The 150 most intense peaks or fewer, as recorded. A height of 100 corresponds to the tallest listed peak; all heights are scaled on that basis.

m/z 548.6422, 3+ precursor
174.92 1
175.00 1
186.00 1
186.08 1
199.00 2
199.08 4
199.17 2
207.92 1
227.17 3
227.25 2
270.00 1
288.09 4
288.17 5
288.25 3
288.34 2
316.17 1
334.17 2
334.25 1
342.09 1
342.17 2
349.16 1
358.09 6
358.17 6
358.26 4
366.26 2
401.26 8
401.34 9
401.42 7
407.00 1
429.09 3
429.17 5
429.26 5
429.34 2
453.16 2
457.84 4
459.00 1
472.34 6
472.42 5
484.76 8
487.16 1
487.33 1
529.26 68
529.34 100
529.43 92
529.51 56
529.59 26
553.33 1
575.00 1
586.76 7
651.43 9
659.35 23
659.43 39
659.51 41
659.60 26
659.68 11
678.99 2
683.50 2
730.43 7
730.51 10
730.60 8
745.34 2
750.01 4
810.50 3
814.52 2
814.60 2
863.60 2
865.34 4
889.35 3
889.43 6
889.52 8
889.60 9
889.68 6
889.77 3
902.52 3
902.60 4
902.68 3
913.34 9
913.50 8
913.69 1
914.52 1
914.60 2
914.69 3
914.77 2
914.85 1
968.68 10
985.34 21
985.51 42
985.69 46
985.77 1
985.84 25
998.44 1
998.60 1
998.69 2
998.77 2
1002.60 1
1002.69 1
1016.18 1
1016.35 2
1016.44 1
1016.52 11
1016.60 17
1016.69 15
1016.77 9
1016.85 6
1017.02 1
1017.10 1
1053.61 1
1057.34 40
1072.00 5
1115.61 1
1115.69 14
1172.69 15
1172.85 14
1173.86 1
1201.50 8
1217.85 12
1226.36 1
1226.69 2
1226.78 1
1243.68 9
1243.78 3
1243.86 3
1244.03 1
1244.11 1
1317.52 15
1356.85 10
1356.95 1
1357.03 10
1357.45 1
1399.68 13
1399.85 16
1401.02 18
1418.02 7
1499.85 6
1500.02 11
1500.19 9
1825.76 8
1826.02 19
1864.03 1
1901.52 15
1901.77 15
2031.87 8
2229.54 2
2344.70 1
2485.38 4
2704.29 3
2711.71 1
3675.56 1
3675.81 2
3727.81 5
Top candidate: LLDFAVAGDNVGALLR
Confidence in the match: 0.99
Runners-up: none in contention
PTMs: none
Elemental formula: C74H122N20O22
Precursor mass error: +0.3 ppm
Matched intensity: 27%
Backbone bonds with an ion: 11 of 15
Source protein: Elongation factor Tu (tuf, Q6MU81)
Residues: 266-281
Observed mass: 1642.905 Da
Residues the ladder does not order: F4-V6, L15-R16
Peaks accounted for: y(2) = 288.17, y(3) = 401.34, y(4) = 472.34, y(5) = 529.34, y(8) 2+ = 429.17, y(9) = 914.77, y(9) 2+ = 457.84, y(10) = 985.69, y(14) = 1418.02, b(2) = 227.17, b(3) = 342.17, b(6) = 659.51, b(7) = 730.51, b(9) = 902.60, b(10) = 1016.60, b(11) = 1115.69, b(12) = 1172.69, b(12) 2+ = 586.76, b(13) = 1243.68, b(14) = 1356.85, y(10)-NH3 = 968.68, y(14)-H2O = 1399.85, b(10)-H2O = 998.69, a(2) = 199.08

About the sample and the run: The study covers Mycoplasmoides genitalium G37 and Mycoplasma mycoides subsp. capri str. GM12. Sample conditions: strain: JCVI-Syn3A; material: membrane-enriched cell fraction; genotype: synthetic minimal genome; medium: SP4 medium with 3 mg/mL maltose; time: stationary phase; extract: trypsin/Lys-C digest, C18 cleanup. Proteins were cut into peptides with trypsin. Run on LTQ Orbitrap Velos Pro. Fragment tolerance: 0.5 m/z.